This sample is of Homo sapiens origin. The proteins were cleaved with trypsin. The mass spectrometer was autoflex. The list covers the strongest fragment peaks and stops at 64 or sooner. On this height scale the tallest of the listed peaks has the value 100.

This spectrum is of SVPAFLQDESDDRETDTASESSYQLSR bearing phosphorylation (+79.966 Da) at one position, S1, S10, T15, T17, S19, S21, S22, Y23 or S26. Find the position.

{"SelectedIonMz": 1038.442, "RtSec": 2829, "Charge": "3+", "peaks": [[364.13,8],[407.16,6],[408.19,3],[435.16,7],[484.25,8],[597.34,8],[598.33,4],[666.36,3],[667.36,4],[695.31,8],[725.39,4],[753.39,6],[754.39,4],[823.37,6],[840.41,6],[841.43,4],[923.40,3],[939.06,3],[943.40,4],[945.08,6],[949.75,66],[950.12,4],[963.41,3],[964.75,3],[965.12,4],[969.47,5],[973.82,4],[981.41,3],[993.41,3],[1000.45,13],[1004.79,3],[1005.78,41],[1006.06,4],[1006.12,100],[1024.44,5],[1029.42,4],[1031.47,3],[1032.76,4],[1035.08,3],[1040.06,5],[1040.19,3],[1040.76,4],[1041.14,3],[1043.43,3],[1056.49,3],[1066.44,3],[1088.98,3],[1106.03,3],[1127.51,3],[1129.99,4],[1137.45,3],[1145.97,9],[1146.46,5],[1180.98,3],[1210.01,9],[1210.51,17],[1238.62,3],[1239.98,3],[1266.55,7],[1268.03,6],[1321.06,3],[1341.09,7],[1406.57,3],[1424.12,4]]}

Assigned site S1: S[+79.9663]VPAFLQDESDDRETDTASESSYQLSR. It is S1, and not S10, that fits b3 at 364.13, y20^2 at 1145.97 and y21^2 at 1210.01. Compatible with b3 at 364.13, y20^2 at 1145.97 and y21^2 at 1210.01: S1. Not compatible: T15. Checked against b3 at 364.13, y20^2 at 1145.97 and y21^2 at 1210.01: S1 fits, no fit for T17.

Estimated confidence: 99%
Explained peaks: 1006.12 -> prec-98^3 isotope | 949.75 -> y25^3 | 1005.78 -> prec-98^3 | 1210.51 -> y21^2 isotope | 1145.97 -> y20^2 | 1210.01 -> y21^2 | 597.34 -> b6-98 | 484.25 -> b5-98 | 364.13 -> b3 | 695.31 -> b6 | 1266.55 -> y22^2 | 435.16 -> b4 | 407.16 -> a4 | 753.39 -> y6 | 840.41 -> y7 | 823.37 -> b7 | 969.47 -> y8 | 1032.76 -> prec-17^3 | 1424.12 -> y25^2 | 1029.42 -> b18^2 | 725.39 -> b7-98 | 1056.49 -> y9 | 1321.06 -> b24-98^2 | 1137.45 -> b20^2 | 1180.98 -> b21^2 | 666.36 -> y5 | 1127.51 -> y10